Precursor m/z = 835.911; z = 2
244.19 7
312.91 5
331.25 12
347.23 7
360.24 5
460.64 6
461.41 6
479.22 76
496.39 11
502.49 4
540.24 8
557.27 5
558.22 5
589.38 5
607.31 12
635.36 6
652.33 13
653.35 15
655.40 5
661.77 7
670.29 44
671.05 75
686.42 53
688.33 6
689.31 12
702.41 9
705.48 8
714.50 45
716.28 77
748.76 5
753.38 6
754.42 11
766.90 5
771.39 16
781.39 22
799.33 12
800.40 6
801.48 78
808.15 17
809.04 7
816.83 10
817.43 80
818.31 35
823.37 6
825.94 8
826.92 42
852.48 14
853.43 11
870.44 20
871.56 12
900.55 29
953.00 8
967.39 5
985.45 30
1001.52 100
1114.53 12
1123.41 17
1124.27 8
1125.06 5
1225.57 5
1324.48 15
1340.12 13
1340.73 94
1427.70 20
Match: NESPEITVDPEIAEK (99%)
Modified residues: none; Calculated mass: 1669.8047 Da; Matched intensity: 59%; Bonds covered: 9 of 14; Protein: Quinolinate synthase (nadA, A0A7J5JII5); Location: 281-295; Taxon: Bacteroides thetaiotaomicron; Order not shown by the fragments: N1-E2, P4-E5, E11-I12, A13-K15
Annotated peaks:
| m/z | ion |
|---|---|
| 347.23 | y3 |
| 589.38 | y5 |
| 686.42 | y6 |
| 801.48 | y7 |
| 900.55 | y8 |
| 1001.52 | y9 |
| 1114.53 | y10 |
| 1340.73 | y12 |
| 671.05 | y12++ |
| 1427.70 | y13 |
| 714.50 | y13++ |
| 244.19 | b2 |
| 331.25 | b3 |
| 557.27 | b5 |
| 670.29 | b6 |
| 771.39 | b7 |
| 870.44 | b8 |
| 985.45 | b9 |
| 1225.57 | y11-H2O |
| 705.48 | y13-H2O++ |
| 540.24 | b5-NH3 |
| 652.33 | b6-H2O |
| 653.35 | b6-NH3 |
| 753.38 | b7-H2O |
| 754.42 | b7-NH3 |
| 852.48 | b8-H2O |
| 967.39 | b9-H2O |
| 826.92 | prec-H2O++ |
| 871.56 | b8 isotope |

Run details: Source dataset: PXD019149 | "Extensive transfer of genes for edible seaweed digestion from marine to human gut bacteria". Organism: Bacteroides thetaiotaomicron. Cells harvested in mid-exponential phase; soluble proteome by sonication, then SDS-PAGE with 10 gel slices and trypsin digestion; nano-UPLC C18 reversed-phase on LTQ-Orbitrap. The sample: strain: 3731. Enzymatic digestion was performed using trypsin. Tandem mass spectra were obtained on LTQ Orbitrap Classic. Fragment masses are of low resolution, good to about 0.5 m/z.